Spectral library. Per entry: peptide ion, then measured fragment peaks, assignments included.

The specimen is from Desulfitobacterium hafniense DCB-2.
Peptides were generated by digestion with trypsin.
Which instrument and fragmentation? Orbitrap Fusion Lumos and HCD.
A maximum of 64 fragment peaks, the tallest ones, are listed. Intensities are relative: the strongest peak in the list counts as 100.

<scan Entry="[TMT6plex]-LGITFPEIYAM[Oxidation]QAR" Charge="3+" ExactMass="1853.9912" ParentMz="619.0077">
<peak_list>
<ion moz="614.410" abundance="100" annotation="b4"/>
<ion moz="691.354" abundance="89" annotation="y6-CH4SO"/>
<ion moz="120.081" abundance="81" annotation="immonium F"/>
<ion moz="227.104" abundance="73" annotation="PE internal"/>
<ion moz="761.479" abundance="65" annotation="b5"/>
<ion moz="596.400" abundance="62" annotation="b4-H2O"/>
<ion moz="513.362" abundance="59" annotation="b3"/>
<ion moz="528.291" abundance="52" annotation="y5-CH4SO"/>
<ion moz="804.439" abundance="47" annotation="y7-CH4SO"/>
<ion moz="987.574" abundance="44" annotation="b7"/>
<ion moz="400.278" abundance="43" annotation="b2"/>
<ion moz="199.109" abundance="39" annotation="PE-CO internal"/>
<ion moz="755.353" abundance="36" annotation="y6"/>
<ion moz="1030.534" abundance="35" annotation="y9-CH4SO"/>
<ion moz="933.481" abundance="33" annotation="y8-CH4SO"/>
<ion moz="136.076" abundance="29" annotation="immonium Y"/>
<ion moz="230.171" abundance="29" annotation="intact tag"/>
<ion moz="733.484" abundance="28" annotation="a5"/>
<ion moz="485.367" abundance="27" annotation="a3"/>
<ion moz="592.289" abundance="25" annotation="y5"/>
<ion moz="570.384" abundance="23"/>
<ion moz="178.253" abundance="21"/>
<ion moz="175.120" abundance="19" annotation="y1"/>
<ion moz="343.256" abundance="19" annotation="b1"/>
<ion moz="743.468" abundance="17" annotation="b5-H2O"/>
<ion moz="868.437" abundance="16" annotation="y7"/>
<ion moz="586.415" abundance="14" annotation="a4"/>
<ion moz="521.252" abundance="13" annotation="y4"/>
<ion moz="457.253" abundance="13" annotation="y4-CH4SO"/>
<ion moz="959.580" abundance="11" annotation="a7"/>
<ion moz="374.216" abundance="11" annotation="y3"/>
<ion moz="340.188" abundance="10" annotation="PEI internal"/>
<ion moz="998.482" abundance="9" annotation="y8 isotope"/>
<ion moz="570.421" abundance="9"/>
<ion moz="916.474" abundance="8"/>
<ion moz="315.261" abundance="8" annotation="a1"/>
<ion moz="997.482" abundance="8" annotation="y8"/>
<ion moz="1094.531" abundance="7" annotation="y9"/>
<ion moz="915.470" abundance="6"/>
<ion moz="606.302" abundance="6"/>
<ion moz="717.453" abundance="6"/>
<ion moz="600.877" abundance="6"/>
<ion moz="376.277" abundance="6"/>
<ion moz="283.142" abundance="6"/>
<ion moz="158.093" abundance="5" annotation="y1-NH3"/>
<ion moz="298.704" abundance="5"/>
<ion moz="249.161" abundance="5"/>
<ion moz="246.157" abundance="5" annotation="y2"/>
<ion moz="235.109" abundance="5" annotation="YA internal"/>
<ion moz="501.268" abundance="4"/>
<ion moz="357.190" abundance="4" annotation="y3-NH3"/>
<ion moz="210.132" abundance="4"/>
<ion moz="511.264" abundance="4"/>
<ion moz="689.458" abundance="4"/>
<ion moz="715.474" abundance="4"/>
<ion moz="212.104" abundance="4"/>
<ion moz="591.346" abundance="4"/>
<ion moz="215.139" abundance="3" annotation="IT internal"/>
<ion moz="116.071" abundance="3"/>
<ion moz="719.385" abundance="3"/>
<ion moz="674.325" abundance="3"/>
<ion moz="339.179" abundance="3"/>
<ion moz="994.521" abundance="3"/>
<ion moz="207.114" abundance="3" annotation="YA-CO internal"/>
</peak_list>
</scan>
Estimated probability: 99%

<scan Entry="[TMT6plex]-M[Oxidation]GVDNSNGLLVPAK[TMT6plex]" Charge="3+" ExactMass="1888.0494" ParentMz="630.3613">
<peak_list>
<ion moz="544.368" abundance="100" annotation="y3"/>
<ion moz="510.737" abundance="36"/>
<ion moz="1020.465" abundance="34" annotation="b8"/>
<ion moz="376.277" abundance="34" annotation="y1"/>
<ion moz="447.315" abundance="28" annotation="y2"/>
<ion moz="230.171" abundance="26" annotation="intact tag"/>
<ion moz="956.467" abundance="19" annotation="b8-CH4SO"/>
<ion moz="529.311" abundance="16"/>
<ion moz="272.688" abundance="15" annotation="y3++"/>
<ion moz="178.253" abundance="15"/>
<ion moz="643.437" abundance="14" annotation="y4"/>
<ion moz="533.298" abundance="13" annotation="b3"/>
<ion moz="762.368" abundance="12" annotation="b5"/>
<ion moz="1069.550" abundance="10" annotation="b9-CH4SO"/>
<ion moz="648.325" abundance="10" annotation="b4"/>
<ion moz="1133.549" abundance="9" annotation="b9"/>
<ion moz="478.738" abundance="9"/>
<ion moz="584.327" abundance="9" annotation="b4-CH4SO"/>
<ion moz="849.400" abundance="8" annotation="b6"/>
<ion moz="899.445" abundance="6" annotation="b7-CH4SO"/>
<ion moz="416.199" abundance="6"/>
<ion moz="1041.557" abundance="6"/>
<ion moz="698.371" abundance="5" annotation="b5-CH4SO"/>
<ion moz="963.442" abundance="5" annotation="b7"/>
<ion moz="502.226" abundance="4"/>
<ion moz="756.521" abundance="4" annotation="y5"/>
<ion moz="425.204" abundance="4"/>
<ion moz="501.731" abundance="4"/>
<ion moz="528.308" abundance="4"/>
<ion moz="831.390" abundance="4" annotation="b6-H2O"/>
<ion moz="434.229" abundance="4" annotation="b2"/>
<ion moz="1002.453" abundance="4" annotation="b8-H2O"/>
<ion moz="172.072" abundance="4" annotation="NG internal"/>
<ion moz="602.364" abundance="4"/>
<ion moz="1105.554" abundance="4" annotation="a9"/>
<ion moz="377.207" abundance="4" annotation="b1"/>
<ion moz="469.299" abundance="3" annotation="b3-CH4SO"/>
<ion moz="1182.634" abundance="3" annotation="b10-CH4SO"/>
<ion moz="141.103" abundance="3"/>
<ion moz="253.155" abundance="3"/>
<ion moz="505.302" abundance="3" annotation="a3"/>
<ion moz="785.402" abundance="3" annotation="b6-CH4SO"/>
<ion moz="621.391" abundance="3"/>
<ion moz="313.209" abundance="3"/>
<ion moz="586.331" abundance="2"/>
<ion moz="473.220" abundance="2"/>
<ion moz="496.280" abundance="2"/>
<ion moz="992.471" abundance="2" annotation="a8"/>
<ion moz="259.105" abundance="2" annotation="SNG internal"/>
<ion moz="441.304" abundance="2"/>
<ion moz="457.298" abundance="2"/>
<ion moz="543.366" abundance="2"/>
<ion moz="527.304" abundance="2"/>
<ion moz="473.331" abundance="2"/>
<ion moz="473.714" abundance="2"/>
<ion moz="1116.525" abundance="2" annotation="b9-NH3"/>
<ion moz="202.083" abundance="2" annotation="NS internal"/>
<ion moz="472.913" abundance="2"/>
<ion moz="600.366" abundance="2"/>
<ion moz="526.359" abundance="2" annotation="y3-H2O"/>
<ion moz="176.160" abundance="2"/>
<ion moz="939.448" abundance="2"/>
<ion moz="230.078" abundance="2" annotation="DN internal"/>
<ion moz="185.165" abundance="2"/>
</peak_list>
</scan>
Estimated probability: 99%

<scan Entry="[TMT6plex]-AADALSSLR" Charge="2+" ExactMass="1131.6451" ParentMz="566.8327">
<peak_list>
<ion moz="230.171" abundance="100" annotation="intact tag"/>
<ion moz="175.120" abundance="43" annotation="y1"/>
<ion moz="487.274" abundance="42" annotation="b3"/>
<ion moz="558.311" abundance="41" annotation="b4"/>
<ion moz="646.391" abundance="39" annotation="y6"/>
<ion moz="975.530" abundance="35"/>
<ion moz="977.539" abundance="30"/>
<ion moz="110.072" abundance="30"/>
<ion moz="178.254" abundance="26"/>
<ion moz="376.277" abundance="24"/>
<ion moz="974.527" abundance="22"/>
<ion moz="671.395" abundance="20" annotation="b5"/>
<ion moz="273.213" abundance="20" annotation="a1"/>
<ion moz="827.450" abundance="17" annotation="b7-H2O"/>
<ion moz="301.209" abundance="14" annotation="b1"/>
<ion moz="390.216" abundance="14"/>
<ion moz="698.370" abundance="13"/>
<ion moz="758.429" abundance="13" annotation="b6"/>
<ion moz="136.076" abundance="13"/>
<ion moz="740.417" abundance="13" annotation="b6-H2O"/>
<ion moz="676.701" abundance="13"/>
<ion moz="158.093" abundance="12" annotation="y1-NH3"/>
<ion moz="957.504" abundance="12"/>
<ion moz="937.485" abundance="11"/>
<ion moz="936.485" abundance="11"/>
<ion moz="557.827" abundance="10" annotation="precursor-H2O++"/>
<ion moz="473.332" abundance="10"/>
<ion moz="832.455" abundance="10" annotation="y8"/>
<ion moz="903.494" abundance="9"/>
<ion moz="509.789" abundance="9"/>
<ion moz="271.177" abundance="9" annotation="y2-NH3"/>
<ion moz="509.287" abundance="9"/>
<ion moz="120.081" abundance="9"/>
<ion moz="761.417" abundance="9" annotation="y7"/>
<ion moz="173.150" abundance="8"/>
<ion moz="593.317" abundance="8"/>
<ion moz="707.360" abundance="8"/>
<ion moz="315.671" abundance="7"/>
<ion moz="416.273" abundance="7"/>
<ion moz="677.367" abundance="7"/>
<ion moz="272.173" abundance="7"/>
<ion moz="116.071" abundance="7"/>
<ion moz="960.513" abundance="7"/>
<ion moz="176.160" abundance="6"/>
<ion moz="186.154" abundance="6"/>
<ion moz="201.124" abundance="6"/>
<ion moz="677.034" abundance="6"/>
<ion moz="845.463" abundance="6" annotation="b7"/>
<ion moz="258.109" abundance="6" annotation="ADA internal"/>
<ion moz="974.599" abundance="6"/>
<ion moz="188.160" abundance="6"/>
<ion moz="372.246" abundance="6" annotation="b2"/>
<ion moz="258.157" abundance="5"/>
<ion moz="750.402" abundance="5"/>
<ion moz="517.341" abundance="5"/>
<ion moz="628.386" abundance="5" annotation="y6-H2O"/>
<ion moz="652.353" abundance="5"/>
<ion moz="817.464" abundance="5" annotation="a7"/>
<ion moz="934.488" abundance="5"/>
<ion moz="269.126" abundance="5"/>
<ion moz="675.032" abundance="5"/>
<ion moz="864.454" abundance="5"/>
<ion moz="173.129" abundance="5"/>
<ion moz="462.268" abundance="5" annotation="y4"/>
</peak_list>
</scan>
Estimated probability: 99%